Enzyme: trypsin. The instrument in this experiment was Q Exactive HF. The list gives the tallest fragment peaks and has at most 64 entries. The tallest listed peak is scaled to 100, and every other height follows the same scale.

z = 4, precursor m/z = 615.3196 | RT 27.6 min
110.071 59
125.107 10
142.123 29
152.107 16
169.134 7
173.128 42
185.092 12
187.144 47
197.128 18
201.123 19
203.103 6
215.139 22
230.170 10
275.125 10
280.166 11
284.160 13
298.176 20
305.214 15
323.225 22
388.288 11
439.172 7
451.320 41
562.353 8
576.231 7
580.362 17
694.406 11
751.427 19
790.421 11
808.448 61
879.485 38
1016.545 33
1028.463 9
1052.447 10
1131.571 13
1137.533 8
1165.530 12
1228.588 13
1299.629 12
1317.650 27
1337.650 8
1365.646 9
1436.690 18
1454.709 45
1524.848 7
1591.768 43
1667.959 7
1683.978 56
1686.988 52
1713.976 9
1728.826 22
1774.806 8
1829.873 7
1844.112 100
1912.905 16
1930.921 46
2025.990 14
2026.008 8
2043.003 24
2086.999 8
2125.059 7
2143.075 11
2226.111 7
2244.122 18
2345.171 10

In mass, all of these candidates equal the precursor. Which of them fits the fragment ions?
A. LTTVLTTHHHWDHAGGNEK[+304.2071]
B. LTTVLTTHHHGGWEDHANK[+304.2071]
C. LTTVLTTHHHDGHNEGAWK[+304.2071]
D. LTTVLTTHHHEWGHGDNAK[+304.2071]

A, LTTVLTTHHHWDHAGGNEK[+304.2071]. Number of matched b and y ions: 18 for A, 11 for B, 11 for C and 13 for D.

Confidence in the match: firm, 99%
Ion assignments: 451.320 y1; 580.362 y2; 694.406 y3; 751.427 y4; 808.448 y5; 879.485 y6; 1016.545 y7; 1131.571 y8; 1317.650 y9; 1454.709 y10; 1591.768 y11; 1728.826 y12; 1829.873 y13; 1930.921 y14; 2143.075 y16; 2244.122 y17; 2345.171 y18; 215.139 b2; 562.353 y2-H2O; 1299.629 y9-H2O; 1436.690 y10-H2O; 1912.905 y14-H2O; 2025.990 y15-H2O; 2125.059 y16-H2O; 2226.111 y17-H2O; 197.128 b2-H2O; 298.176 b3-H2O; 187.144 a2; 173.128 int TV-CO; 185.092 int TT-H2O; 201.123 int TV; 203.103 int TT; 275.125 int HH; 439.172 int HWD; 576.231 int HHWD; 110.071 imm H; 305.214 cleaved tag